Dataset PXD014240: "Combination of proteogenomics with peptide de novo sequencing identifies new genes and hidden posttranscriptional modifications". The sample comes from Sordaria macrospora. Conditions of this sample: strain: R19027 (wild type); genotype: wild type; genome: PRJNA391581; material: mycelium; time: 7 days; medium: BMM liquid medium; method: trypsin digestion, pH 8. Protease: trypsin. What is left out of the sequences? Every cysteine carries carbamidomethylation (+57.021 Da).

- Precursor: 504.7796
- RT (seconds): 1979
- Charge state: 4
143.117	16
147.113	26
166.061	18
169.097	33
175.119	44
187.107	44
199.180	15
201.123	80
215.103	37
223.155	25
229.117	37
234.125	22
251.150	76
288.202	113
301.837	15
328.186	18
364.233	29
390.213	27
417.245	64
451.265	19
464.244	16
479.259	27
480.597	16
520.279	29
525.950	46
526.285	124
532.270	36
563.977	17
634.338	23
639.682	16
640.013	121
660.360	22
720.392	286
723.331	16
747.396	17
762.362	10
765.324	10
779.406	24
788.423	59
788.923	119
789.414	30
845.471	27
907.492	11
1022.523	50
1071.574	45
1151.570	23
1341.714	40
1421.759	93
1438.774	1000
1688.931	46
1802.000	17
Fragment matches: 175.119 y1+ +R; 288.202 y2+ +L; 417.245 y3+ +E; 532.270 y4+ +D; 660.360 y5+ +K; 747.396 y6+ +S; 1071.574 y9+ +PNI; 1341.714 y11+ +NR; 1438.774 y12+ +P; 788.423 y13++ +H; 525.950 y13+++; 1688.931 y14+ +L; 1802.000 y15+ +I; 639.682 y16+++ +D; 215.103 b2+ +VD; 328.186 b3+ +I; 789.414 b7+; 479.259 y8-NH3++; 1421.759 y12-NH3+; 779.406 y13-H2O++; 187.107 a2+; 201.123 int(IS); 223.155 int(LH-CO); 229.117 int(DI); 251.150 int(LH); 364.233 int(ILH)
Call: VDILHPNRPNISKDELR (0.99)
Mods: none
Matched intensity: 66%
From protein: 40S ribosomal protein S24 (SMACR_06911, A0A8S8ZZP5)
Residues: 28-44
Organism: Sordaria macrospora
Precursor neutral mass: 2015.089 Da
Stretches of unproven order: P9-I11